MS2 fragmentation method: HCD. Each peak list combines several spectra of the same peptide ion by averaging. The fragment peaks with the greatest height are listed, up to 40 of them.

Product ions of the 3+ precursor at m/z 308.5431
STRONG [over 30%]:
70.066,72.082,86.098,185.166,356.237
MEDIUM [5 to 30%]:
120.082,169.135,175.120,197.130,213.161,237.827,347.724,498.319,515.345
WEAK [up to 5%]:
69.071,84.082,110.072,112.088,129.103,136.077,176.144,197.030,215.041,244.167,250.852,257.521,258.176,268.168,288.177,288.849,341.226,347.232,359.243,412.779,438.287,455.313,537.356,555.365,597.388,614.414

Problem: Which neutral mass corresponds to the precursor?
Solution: Multiplying (m/z − 1.00728) by 3 gives a neutral mass of 922.607 Da.

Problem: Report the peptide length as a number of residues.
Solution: The peptide is 8 residues long.

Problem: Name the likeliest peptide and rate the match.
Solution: VIPVAIRR (confidence 99%)

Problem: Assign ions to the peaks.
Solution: 70.07 = imm P, 72.08 = imm V, 86.10 = imm L/I, 112.09 = imm R-NH3, 169.14 = int PV-CO, 175.12 = y1, 185.17 = a2, 197.13 = int PV, 213.16 = b2, 237.83 = y6 3+, 258.18 = y4 2+, 268.17 = int PVA, 347.72 = y6-NH3 2+, 356.24 = y6 2+, 412.78 = y7 2+, 498.32 = y4-NH3, 515.35 = y4, 537.36 = int PVAIR, 597.39 = y5-NH3, 614.41 = y5